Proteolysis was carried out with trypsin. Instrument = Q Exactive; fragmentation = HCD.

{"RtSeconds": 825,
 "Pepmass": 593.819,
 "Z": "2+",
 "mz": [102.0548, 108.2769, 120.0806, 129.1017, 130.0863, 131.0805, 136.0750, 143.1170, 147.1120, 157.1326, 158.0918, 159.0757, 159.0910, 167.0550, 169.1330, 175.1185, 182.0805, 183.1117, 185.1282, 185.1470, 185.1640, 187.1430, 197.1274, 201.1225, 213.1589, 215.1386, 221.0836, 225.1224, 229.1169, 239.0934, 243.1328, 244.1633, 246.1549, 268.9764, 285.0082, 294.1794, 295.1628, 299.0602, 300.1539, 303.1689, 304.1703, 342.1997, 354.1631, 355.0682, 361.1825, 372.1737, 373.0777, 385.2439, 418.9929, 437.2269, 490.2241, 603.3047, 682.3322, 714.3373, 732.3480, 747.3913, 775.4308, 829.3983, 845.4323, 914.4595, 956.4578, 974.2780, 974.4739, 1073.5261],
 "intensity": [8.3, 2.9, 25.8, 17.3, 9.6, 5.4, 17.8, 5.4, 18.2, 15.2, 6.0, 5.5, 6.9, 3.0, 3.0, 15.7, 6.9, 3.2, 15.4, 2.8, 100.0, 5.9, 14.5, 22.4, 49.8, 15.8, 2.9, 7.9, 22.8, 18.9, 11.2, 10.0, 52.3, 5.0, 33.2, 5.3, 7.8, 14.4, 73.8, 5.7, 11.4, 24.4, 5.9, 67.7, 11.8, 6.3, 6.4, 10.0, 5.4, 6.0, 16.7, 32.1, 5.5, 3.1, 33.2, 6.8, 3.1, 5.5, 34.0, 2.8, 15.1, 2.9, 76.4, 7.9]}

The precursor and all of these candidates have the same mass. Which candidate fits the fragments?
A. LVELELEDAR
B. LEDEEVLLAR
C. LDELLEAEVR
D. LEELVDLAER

Option A: LVELELEDAR. Match counts for b and y ions: 10 for A, 4 for B, 4 for C and 5 for D.

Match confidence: confident
Peak assignments: {"Imm-E": 102.0548, "y1-NH3+": 158.0918, "y1+": 175.1185, "a2+": 185.1640, "int. VE-CO": 201.1225, "b2+": 213.1589, "int. EL-CO": 215.1386, "int. EL-H2O": 225.1224, "int. VE": 229.1169, "int. EL": 243.1328, "y2+": 246.1549, "b3+": 342.1997, "int. ELE-H2O": 354.1631, "y3+": 361.1825, "int. ELE": 372.1737, "y4+": 490.2241, "y5+": 603.3047, "y6-H2O+": 714.3373, "y6+": 732.3480, "y7+": 845.4323, "y8-H2O+": 956.4578, "y8+": 974.4739}